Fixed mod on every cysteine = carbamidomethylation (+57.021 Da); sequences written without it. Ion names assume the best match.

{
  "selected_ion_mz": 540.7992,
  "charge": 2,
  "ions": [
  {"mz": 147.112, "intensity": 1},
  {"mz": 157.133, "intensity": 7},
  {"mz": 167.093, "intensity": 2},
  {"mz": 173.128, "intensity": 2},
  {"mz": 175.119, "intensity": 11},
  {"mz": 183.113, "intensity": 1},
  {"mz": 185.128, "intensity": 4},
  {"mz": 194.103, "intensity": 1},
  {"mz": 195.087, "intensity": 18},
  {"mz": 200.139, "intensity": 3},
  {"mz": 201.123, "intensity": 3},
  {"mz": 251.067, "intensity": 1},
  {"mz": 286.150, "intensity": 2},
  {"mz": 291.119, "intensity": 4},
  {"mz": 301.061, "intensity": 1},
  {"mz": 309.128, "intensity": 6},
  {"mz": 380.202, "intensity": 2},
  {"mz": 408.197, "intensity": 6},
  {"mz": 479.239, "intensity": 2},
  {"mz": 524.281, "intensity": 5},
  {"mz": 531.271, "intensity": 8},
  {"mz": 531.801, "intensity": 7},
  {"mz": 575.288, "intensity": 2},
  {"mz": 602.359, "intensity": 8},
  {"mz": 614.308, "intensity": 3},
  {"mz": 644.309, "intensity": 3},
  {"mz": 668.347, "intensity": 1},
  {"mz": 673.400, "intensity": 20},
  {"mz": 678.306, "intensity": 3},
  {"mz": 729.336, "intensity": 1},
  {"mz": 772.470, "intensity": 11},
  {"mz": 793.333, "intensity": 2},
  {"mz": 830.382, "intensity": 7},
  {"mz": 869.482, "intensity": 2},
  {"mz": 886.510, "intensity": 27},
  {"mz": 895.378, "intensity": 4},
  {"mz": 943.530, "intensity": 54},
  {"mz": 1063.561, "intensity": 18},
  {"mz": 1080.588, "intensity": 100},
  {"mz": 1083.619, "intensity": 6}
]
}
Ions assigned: y1 +R 175.119, y5 602.359, y6 +A 673.400, y7 +V 772.470, y8 +N 886.510, y9 +G 943.530, b2 +HG 195.087, b3 +N 309.128, b4 +V 408.197, b5 +A 479.239, y2-NH3 286.150, y8-NH3 869.482, b3-H2O 291.119, a2 167.093, a4 380.202, parent-H2O^2+ 531.801, parent 1080.588, int. SL-CO 173.128, int. SL-H2O 183.113, int. SL 201.123
Plausible peptides:
1) HGNVASLVQR | 99%
Modified residues: none | Formula: C45H77N17O14 | Monoisotopic mass: 1079.5836 Da | Error: +0.2 ppm | Matched intensity: 78% | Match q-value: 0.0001 | Measured neutral mass: 1079.584 Da

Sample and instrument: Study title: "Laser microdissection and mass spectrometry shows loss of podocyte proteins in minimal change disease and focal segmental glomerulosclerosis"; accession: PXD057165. The biological source of the sample is Homo sapiens. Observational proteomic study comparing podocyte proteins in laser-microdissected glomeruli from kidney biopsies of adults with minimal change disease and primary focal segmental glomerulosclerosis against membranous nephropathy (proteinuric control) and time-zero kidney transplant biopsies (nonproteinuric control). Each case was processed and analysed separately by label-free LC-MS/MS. The sample: material: kidney glomeruli (laser-microdissected, FFPE biopsy); clinical group: membranous nephropathy. Proteolysis: trypsin. For these measurements the instrument was Q Exactive.